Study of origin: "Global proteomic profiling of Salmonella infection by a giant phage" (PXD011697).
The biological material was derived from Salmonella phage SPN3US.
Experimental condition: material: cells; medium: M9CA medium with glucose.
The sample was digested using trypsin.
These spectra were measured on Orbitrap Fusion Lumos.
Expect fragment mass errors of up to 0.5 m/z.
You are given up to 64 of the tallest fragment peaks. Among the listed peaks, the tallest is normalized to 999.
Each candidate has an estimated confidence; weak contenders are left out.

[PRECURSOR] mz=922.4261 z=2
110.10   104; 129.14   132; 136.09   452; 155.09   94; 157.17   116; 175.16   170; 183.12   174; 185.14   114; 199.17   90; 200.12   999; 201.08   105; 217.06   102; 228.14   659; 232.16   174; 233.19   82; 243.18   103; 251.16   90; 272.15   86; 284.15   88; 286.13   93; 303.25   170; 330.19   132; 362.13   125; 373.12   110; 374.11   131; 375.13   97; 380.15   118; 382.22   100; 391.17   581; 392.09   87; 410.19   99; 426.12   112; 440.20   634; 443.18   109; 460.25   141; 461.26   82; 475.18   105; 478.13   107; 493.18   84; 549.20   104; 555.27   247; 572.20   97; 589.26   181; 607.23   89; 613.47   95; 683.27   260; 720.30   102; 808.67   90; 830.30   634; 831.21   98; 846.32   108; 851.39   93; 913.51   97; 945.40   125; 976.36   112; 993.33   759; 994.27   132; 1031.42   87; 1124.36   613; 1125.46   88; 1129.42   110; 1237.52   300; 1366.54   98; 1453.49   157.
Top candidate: NLYSELMYFQDHAGR
Certainty: almost certain, 99%
Elemental formula: C82H118N22O25S | Theoretical neutral mass: 1842.8359 Da | Mass error: +0.9 ppm | Matched intensity: 73% | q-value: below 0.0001 | Protein match: Uncharacterized protein (SPN3US_0119, G5DEL2) | Measured neutral mass: 1842.838 Da | Stretches of unproven order: N1-L2
Ions assigned: 110.10 is imm(H), 136.09 is imm(Y), 157.17 is y1-H2O, 175.16 is y1, 200.12 is a2, 228.14 is b2, 232.16 is y2, 286.13 is y3-NH3, 303.25 is y3, 373.12 is b3-H2O, 374.11 is b3-NH3, 391.17 is b3, 392.09 is b3 iso1, 440.20 is y4, 460.25 is b4-H2O, 478.13 is b4, 555.27 is y5, 589.26 is b5-H2O, 607.23 is b5, 683.27 is y6, 720.30 is b6, 830.30 is y7, 831.21 is y7 iso1, 851.39 is b7, 913.51 is precursor-H2O 2+, 976.36 is y8-NH3, 993.33 is y8, 994.27 is y8 iso1, 1124.36 is y9, 1125.46 is y9 iso1, 1237.52 is y10, 1366.54 is y11, 1453.49 is y12